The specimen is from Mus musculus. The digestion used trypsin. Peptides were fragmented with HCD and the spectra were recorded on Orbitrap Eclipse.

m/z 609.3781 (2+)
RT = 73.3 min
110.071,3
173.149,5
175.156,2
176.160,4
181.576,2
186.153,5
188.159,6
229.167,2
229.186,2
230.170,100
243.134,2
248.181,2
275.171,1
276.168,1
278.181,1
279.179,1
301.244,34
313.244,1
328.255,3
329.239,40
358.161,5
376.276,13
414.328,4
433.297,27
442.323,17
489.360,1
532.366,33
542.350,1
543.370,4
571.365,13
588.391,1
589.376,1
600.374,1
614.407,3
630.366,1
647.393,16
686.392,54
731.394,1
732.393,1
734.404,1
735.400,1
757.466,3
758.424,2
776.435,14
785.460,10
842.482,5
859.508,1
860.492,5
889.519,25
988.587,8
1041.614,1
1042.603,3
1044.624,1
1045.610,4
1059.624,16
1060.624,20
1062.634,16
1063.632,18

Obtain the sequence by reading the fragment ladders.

Precursor m/z 609.3781, charge 2+, neutral mass 1216.742 Da.

y-ion ladder, read starting at the C-terminus, from H2O plus a proton (19.018):
y1 376.276: +357.258 = K(+229.16)
y2 433.297: +57.021 = G
y3 532.366: +99.069 = V
y4 647.393: +115.027 = D
y5 776.435: +129.042 = E
y6 889.519: +113.084 = L/I
Whole peptide (MH+) minus the last y ion: 328.23 = V with the terminal +229.16

We read the b series from the N-terminus, starting from a proton (1.007):
b1 329.239: +328.232 = V with the terminal +229.16
b2 442.323: +113.084 = L/I
b3 571.365: +129.042 = E
b4 686.392: +115.027 = D
b5 785.460: +99.068 = V
b6 842.482: +57.022 = G
Remainder from the last b ion to MH+ minus water: 357.26 = K(+229.16)

Matched peptide: (tmt)-VLEDVGK(tmt). Calculated mass: 1216.743 Da. Caveat: nothing in these steps tells L from I.

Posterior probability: 0.99
Marked peaks:
- cleaved tag, 230.17
- b4, 686.39
- b1, 329.24
- a1, 301.24
- y3, 532.37
- y2, 433.30
- y6, 889.52
- b2, 442.32
- y4, 647.39
- y5, 776.44
- b3, 571.37
- y1, 376.28
- b5, 785.46
- int(LED), 358.16
- b6, 842.48
- a3, 543.37
- a2, 414.33
- a5, 757.47
- y5-H2O, 758.42
- int(LE), 243.13
- y4-NH3, 630.37
- precursor-H2O^2, 600.37